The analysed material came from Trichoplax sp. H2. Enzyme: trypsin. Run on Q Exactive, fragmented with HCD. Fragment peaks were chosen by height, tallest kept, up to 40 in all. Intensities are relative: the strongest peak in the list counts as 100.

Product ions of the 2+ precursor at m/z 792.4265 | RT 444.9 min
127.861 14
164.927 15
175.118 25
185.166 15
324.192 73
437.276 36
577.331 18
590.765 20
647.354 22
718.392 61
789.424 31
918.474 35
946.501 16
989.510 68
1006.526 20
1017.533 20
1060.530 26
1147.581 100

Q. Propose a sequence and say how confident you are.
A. [-17.0265]-QIVISAAEAAEMVLR, 99%

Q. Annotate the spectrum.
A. 175.118 = y1 | 324.192 = b3 | 437.276 = b4 | 577.331 = b6-18 | 647.354 = y5 | 718.392 = y6 | 789.424 = y7 | 918.474 = y8 | 989.510 = y9 | 1147.581 = y11

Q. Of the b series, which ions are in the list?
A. b3 and b4.

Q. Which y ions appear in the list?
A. y1, y5, y6, y7, y8, y9 and y11.

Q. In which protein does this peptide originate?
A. T-complex protein 1 subunit beta (TRIADDRAFT_61824, B3SC24, Trichoplax adhaerens), residues 533 to 547.